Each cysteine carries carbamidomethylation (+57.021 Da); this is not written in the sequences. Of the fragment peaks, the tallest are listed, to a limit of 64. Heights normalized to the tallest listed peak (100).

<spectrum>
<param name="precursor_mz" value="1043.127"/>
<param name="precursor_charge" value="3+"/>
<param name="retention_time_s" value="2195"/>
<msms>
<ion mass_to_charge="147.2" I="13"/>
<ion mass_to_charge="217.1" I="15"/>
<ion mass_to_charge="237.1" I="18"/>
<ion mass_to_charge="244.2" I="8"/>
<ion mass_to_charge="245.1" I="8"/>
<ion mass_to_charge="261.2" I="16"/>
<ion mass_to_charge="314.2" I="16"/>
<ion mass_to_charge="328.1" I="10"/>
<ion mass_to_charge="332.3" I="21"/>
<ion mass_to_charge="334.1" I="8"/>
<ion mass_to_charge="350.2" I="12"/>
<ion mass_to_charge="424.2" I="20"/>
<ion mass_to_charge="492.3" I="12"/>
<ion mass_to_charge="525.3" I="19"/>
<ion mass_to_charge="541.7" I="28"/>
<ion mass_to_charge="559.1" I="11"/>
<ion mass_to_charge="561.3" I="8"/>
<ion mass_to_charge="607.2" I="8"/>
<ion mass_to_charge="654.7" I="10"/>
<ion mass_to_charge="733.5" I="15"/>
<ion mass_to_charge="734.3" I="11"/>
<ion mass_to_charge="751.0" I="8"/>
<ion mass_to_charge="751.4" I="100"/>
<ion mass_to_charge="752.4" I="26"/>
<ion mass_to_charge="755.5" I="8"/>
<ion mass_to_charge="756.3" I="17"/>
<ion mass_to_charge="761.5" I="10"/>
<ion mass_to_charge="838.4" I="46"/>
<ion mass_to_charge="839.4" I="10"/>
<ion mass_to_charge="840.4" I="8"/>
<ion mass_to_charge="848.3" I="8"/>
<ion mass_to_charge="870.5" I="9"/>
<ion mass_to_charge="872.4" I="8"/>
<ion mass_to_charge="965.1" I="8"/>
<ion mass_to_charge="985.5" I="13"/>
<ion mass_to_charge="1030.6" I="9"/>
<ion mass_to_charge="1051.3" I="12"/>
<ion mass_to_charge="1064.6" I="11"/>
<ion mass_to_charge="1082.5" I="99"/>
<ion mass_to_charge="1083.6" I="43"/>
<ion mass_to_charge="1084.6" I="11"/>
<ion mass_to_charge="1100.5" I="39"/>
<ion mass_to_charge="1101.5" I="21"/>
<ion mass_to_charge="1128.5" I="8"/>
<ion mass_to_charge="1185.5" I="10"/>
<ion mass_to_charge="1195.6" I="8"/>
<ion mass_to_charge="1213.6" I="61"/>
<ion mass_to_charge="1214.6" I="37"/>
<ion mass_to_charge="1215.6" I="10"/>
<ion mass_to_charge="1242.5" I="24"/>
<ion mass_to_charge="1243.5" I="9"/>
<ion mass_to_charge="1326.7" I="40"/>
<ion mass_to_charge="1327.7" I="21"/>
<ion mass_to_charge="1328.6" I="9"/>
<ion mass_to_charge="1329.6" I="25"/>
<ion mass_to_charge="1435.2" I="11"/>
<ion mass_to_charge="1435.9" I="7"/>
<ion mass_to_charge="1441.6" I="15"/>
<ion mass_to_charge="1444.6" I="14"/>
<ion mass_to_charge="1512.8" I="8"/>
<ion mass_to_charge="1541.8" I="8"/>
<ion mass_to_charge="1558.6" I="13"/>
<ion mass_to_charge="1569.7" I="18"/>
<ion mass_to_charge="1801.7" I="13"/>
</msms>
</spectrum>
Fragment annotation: 751.4 [y6]; 1082.5 [y9]; 1213.6 [b12]; 838.4 [y7]; 1083.6 [y9 13C]; 1326.7 [b13]; 1100.5 [b11 or y19++]; 1214.6 [b12 13C]; 541.7 [y9++ or b11-H2O++]; 752.4 [y6 13C]; 1329.6 [y11]; 1242.5 [y10]; 1327.7 [b13 13C]; 332.3 [b3-H2O]; 424.2 [y3]; 525.3 [y4]; 1569.7 [b15]; 237.1 [b2]; 756.3 [b7]; 261.2 [y2]; 1441.6 [b14]; 1444.6 [y12]; 1801.7 [y15]; 1558.6 [y13]; 985.5 [y8]; 147.2 [y1]; 350.2 [b3]; 1185.5 [a12]; 839.4 [y7 13C]; 1243.5 [y10 13C]; 607.2 [b12++]; 1195.6 [b12-H2O]; 244.2 [y2-NH3]
Interpretation: HVIFGDSDGDGILDQNDSCPFSPETYNK
Probability correct: 99%
PTMs: only the fixed ones
Share of listed intensity explained: 73%
Protein's organism: Nitrosopumilus maritimus
Neutral mass: 3126.359 Da
Residues whose order the peaks leave open: H1-V2, F4-S7, D8-I12, P23-E24

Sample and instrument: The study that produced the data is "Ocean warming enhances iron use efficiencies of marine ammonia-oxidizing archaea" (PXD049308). This sample is of Nitrosopumilus maritimus SCM1 origin. Mid-exponential cells; proteins extracted by modified bead-beating method, trypsin digested; LC-MS/MS on Dionex nanoLC coupled to Thermo Orbitrap Fusion. Sample details: strain: SCM1; material: whole cells; medium: trace metal clean medium with 1 mM ammonia. Digestion: trypsin. Measurements were performed with Orbitrap Fusion as the instrument. Expect fragment mass errors of up to 0.5 m/z.